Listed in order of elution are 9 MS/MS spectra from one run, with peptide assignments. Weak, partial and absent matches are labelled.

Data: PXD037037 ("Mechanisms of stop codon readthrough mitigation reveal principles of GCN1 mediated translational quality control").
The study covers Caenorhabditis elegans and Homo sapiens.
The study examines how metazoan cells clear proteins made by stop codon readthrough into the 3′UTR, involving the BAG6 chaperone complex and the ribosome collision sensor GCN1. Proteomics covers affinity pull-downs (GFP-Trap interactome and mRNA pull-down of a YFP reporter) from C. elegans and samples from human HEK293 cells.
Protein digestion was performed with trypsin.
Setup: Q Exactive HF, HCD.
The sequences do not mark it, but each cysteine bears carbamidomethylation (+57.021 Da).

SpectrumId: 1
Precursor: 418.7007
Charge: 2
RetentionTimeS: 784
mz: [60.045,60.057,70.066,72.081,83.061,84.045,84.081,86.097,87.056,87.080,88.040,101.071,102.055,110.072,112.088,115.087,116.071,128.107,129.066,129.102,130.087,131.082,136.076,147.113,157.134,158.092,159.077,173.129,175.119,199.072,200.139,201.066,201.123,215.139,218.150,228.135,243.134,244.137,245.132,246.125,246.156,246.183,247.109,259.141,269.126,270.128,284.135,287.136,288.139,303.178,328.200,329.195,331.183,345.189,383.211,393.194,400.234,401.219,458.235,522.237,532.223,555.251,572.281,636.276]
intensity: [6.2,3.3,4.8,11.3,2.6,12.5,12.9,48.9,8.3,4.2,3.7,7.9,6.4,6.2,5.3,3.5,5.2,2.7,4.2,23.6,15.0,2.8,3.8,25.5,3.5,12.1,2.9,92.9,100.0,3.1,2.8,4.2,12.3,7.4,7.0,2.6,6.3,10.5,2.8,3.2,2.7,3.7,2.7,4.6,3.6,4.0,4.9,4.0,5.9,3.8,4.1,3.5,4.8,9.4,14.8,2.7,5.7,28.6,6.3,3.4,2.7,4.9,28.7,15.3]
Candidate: SLNEM(+15.99)AR
Est. probability: 50%
Also possible: SLNAM(+15.99)ER 15%
The fragments do not clearly separate these candidates.
Measured neutral mass: 835.387 Da
Fragment matches (best match): y1 +R (175.119), y2 +A (246.156), y3 +M(+15.99) (393.194), y4 +E (522.237), y5 +N (636.276), b2 +SL (201.123), y1-NH3 (158.092), y3-CH4SO (329.195), y4-CH4SO (458.235), y5-CH4SO (572.281), a1 (60.045), a2 (173.129), internal-LN-CO (200.139), internal-LN (228.135), E-H2O immonium (84.045), L/I immonium (86.097), N immonium (87.056), E immonium (102.055), R-NH3 immonium (112.088)

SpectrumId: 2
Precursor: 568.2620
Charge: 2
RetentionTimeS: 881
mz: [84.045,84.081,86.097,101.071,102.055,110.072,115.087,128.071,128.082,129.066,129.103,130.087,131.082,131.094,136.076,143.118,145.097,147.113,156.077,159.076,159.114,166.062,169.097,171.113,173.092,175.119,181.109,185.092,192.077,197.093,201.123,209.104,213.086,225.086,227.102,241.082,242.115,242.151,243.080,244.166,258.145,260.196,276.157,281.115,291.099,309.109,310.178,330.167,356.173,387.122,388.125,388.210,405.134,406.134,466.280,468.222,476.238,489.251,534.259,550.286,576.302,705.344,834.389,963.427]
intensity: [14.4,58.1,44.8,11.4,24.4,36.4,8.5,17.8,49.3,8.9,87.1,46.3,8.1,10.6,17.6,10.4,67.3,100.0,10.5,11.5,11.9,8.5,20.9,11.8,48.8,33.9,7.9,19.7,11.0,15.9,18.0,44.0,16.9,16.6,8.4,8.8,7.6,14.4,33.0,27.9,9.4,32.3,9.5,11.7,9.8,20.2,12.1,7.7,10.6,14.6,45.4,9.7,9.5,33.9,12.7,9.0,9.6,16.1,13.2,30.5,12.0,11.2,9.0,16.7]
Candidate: TAEEESENVK
Est. probability: 90%
Mods: none | Precursor error: +4.7 ppm | Backbone bonds with an ion: 5 of 9 | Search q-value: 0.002 | Measured neutral mass: 1134.509 Da | Order not fixed by the main ion series: T1-A2, S6-V9
Fragment matches: y1 +K (147.113), y5 (576.302), y6 +E (705.344), y7 +E (834.389), y8 +E (963.427), b2 +TA (173.092), y1-H2O (129.103), y1-NH3 (130.087), a2 (145.097), E-H2O immonium (84.045), K-NH3 immonium (84.081), E immonium (102.055)

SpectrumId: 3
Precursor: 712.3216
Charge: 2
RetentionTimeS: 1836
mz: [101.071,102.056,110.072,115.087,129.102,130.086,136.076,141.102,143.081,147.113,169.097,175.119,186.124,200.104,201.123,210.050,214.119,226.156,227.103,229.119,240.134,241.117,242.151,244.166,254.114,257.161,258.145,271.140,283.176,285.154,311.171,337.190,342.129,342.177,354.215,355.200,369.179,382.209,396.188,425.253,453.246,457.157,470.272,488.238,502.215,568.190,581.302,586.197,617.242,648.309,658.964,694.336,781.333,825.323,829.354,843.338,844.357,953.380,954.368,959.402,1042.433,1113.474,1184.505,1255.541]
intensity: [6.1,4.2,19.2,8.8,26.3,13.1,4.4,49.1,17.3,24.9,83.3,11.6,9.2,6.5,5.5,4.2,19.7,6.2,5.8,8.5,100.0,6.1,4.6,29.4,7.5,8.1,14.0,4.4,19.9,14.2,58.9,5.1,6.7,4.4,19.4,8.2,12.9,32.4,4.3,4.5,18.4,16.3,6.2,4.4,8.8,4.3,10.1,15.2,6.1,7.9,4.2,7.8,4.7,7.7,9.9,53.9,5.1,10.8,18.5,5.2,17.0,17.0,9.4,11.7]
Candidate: unassigned
Measured neutral mass: 1422.629 Da

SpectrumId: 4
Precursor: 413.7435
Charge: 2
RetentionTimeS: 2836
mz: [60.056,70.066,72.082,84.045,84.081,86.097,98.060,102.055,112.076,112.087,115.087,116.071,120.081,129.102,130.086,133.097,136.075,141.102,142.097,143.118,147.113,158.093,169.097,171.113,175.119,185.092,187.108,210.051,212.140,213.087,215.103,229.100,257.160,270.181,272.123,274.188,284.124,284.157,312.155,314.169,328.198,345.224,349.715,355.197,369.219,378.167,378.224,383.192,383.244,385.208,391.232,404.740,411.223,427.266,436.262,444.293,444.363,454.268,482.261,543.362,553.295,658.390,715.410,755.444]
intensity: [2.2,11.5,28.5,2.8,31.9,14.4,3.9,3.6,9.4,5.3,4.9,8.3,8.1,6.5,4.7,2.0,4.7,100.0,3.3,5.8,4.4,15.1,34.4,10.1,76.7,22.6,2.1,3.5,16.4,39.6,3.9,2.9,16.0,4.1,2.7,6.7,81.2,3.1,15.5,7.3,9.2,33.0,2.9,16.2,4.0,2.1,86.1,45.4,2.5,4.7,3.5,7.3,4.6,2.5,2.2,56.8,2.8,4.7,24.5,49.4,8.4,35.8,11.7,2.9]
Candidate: GLDPVAVR
Est. probability: 60%
Measured neutral mass: 825.472 Da
Fragment matches: y1 +R (175.119), y2 +V (274.188), y3 +A (345.224), y4 +V (444.293), b2 +GL (171.113), b4 +DP (383.192), b5 +V (482.261), b6 +A (553.295), y1-NH3 (158.093), y2-NH3 (257.160), y3-NH3 (328.198), y4-NH3 (427.266), a2 (143.118), a4 (355.197), a5 (454.268), parent-H2O 2+ (404.740), internal-VAV (270.181), internal-DPV (312.155), P immonium (70.066), V immonium (72.082), L/I immonium (86.097), R-NH3 immonium (112.087)

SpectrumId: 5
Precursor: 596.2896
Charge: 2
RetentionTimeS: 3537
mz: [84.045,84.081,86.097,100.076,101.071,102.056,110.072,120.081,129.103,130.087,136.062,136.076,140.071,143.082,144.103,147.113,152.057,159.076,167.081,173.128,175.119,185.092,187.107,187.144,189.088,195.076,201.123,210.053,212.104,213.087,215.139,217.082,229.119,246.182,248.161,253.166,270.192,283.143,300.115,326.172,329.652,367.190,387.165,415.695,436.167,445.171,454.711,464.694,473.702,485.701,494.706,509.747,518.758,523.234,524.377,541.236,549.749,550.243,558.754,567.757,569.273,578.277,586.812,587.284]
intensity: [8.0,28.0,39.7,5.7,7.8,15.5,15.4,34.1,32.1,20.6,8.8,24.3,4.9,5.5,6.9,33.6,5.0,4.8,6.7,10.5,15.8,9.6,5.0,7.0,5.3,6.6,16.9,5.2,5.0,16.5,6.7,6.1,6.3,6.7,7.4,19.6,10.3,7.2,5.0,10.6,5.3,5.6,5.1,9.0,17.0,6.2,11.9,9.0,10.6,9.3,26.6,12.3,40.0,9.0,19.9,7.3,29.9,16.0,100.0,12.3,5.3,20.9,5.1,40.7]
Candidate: no reliable match
Measured neutral mass: 1190.565 Da

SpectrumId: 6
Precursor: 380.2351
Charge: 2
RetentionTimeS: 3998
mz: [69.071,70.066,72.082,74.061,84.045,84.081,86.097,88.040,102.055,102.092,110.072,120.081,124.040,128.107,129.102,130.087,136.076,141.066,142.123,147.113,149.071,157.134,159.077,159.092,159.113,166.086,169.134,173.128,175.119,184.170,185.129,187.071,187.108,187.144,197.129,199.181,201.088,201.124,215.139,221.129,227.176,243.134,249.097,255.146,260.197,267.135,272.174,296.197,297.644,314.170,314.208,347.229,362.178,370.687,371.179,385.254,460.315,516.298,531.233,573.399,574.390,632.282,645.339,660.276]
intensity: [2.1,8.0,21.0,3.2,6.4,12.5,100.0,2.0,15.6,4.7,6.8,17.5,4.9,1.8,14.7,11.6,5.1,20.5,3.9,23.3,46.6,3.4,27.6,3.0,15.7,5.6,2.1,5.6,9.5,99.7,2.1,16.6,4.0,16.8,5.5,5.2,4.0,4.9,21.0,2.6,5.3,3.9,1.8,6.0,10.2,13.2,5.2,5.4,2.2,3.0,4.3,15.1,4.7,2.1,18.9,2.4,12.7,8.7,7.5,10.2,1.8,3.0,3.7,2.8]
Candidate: EGILSLK
Est. probability: 50%
Also possible: EGLSLLK 20%; ADISIIK 10%
The fragments do not clearly separate these candidates.
Measured neutral mass: 758.456 Da
Fragment matches (best match): y1 +K (147.113), y2 +L (260.197), y3 +S (347.229), y4 +L (460.315), y5 +I (573.399), b2 +EG (187.071), y1-H2O (129.102), y1-NH3 (130.087), a1 (102.055), a2 (159.077), internal-ILS-H2O (296.197), internal-ILS (314.208), E-H2O immonium (84.045), K-NH3 immonium (84.081), L/I immonium (86.097)

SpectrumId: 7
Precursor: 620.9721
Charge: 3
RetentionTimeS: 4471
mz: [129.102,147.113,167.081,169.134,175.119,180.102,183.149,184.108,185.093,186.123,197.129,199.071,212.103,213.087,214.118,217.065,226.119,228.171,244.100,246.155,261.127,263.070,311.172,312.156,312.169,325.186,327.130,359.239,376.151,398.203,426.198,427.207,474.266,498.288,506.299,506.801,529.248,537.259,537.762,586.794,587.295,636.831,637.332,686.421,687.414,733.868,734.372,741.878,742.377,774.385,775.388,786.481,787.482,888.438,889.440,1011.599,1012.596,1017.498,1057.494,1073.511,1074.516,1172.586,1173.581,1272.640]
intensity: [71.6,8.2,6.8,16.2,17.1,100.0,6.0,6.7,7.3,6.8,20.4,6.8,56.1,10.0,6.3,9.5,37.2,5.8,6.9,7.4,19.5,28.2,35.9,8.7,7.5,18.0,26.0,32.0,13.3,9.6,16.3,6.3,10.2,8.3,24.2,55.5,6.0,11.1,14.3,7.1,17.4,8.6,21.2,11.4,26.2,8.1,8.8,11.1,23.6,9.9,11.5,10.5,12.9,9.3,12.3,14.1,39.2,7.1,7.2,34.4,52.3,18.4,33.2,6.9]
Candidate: no confident match
Measured neutral mass: 1859.894 Da
Several fragments fit a peptide of similar m/z: IM(+15.99)DPNVVGQNHYDIAR/3 at m/z 619.97, with y1 (175.119), y2 (246.155), b2 (261.127), y3 (359.239), b3 (376.151), y4 (474.266), y5 (637.332), y6 (774.385), y7 (888.438), y9 (1073.511), y10 (1172.586)

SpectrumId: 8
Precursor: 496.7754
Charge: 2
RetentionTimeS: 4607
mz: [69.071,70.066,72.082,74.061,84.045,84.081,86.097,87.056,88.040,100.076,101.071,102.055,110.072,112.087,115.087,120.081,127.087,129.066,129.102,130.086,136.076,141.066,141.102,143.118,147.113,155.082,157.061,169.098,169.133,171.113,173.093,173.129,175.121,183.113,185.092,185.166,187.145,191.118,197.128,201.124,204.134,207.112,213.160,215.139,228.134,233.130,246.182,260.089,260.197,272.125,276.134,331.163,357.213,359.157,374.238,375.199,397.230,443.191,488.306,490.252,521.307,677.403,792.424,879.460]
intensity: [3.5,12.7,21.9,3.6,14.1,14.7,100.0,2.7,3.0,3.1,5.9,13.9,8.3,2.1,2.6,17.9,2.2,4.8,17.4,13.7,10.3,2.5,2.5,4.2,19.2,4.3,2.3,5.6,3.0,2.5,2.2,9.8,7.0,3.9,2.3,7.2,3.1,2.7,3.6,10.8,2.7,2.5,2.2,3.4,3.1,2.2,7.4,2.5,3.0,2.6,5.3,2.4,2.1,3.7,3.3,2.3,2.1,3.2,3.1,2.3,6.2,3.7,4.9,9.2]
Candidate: ISDGVFQVK
Est. probability: 98%
Mods: none | Precursor error: +2.4 ppm | Backbone bonds with an ion: 7 of 8 | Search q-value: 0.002 | Measured neutral mass: 991.536 Da | Order not fixed by the main ion series: G4-V5
Fragment matches: y1 +K (147.113), y2 +V (246.182), y3 +Q (374.238), y4 +F (521.307), y6 +GV (677.403), y7 +D (792.424), y8 +S (879.460), b2 +IS (201.124), y1-H2O (129.102), y1-NH3 (130.086), y3-NH3 (357.213), b2-H2O (183.113), a2 (173.129), internal-QV (228.134), internal-SDG (260.089), internal-DGV (272.125), internal-FQ (276.134), internal-SDGV (359.157), V immonium (72.082), Q-NH3 immonium (84.045), K-NH3 immonium (84.081), L/I immonium (86.097), D immonium (88.040), Q immonium (101.071), F immonium (120.081)

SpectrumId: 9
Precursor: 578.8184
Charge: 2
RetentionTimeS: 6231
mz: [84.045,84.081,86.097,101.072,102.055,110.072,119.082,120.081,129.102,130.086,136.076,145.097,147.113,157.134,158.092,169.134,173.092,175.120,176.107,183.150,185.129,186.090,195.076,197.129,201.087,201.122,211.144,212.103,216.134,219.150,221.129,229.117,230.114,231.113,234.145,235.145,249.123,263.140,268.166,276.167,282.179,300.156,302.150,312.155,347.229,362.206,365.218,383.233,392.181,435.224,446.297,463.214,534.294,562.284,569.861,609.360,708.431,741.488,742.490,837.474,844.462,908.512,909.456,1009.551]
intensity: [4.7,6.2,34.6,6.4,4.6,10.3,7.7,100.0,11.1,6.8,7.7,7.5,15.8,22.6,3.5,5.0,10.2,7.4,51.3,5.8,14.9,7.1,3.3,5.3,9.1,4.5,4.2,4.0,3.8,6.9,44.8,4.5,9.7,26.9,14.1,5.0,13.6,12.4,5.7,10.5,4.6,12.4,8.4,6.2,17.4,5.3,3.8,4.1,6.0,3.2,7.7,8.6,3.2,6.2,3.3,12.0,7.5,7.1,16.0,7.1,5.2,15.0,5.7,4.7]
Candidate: no confident match
Measured neutral mass: 1155.622 Da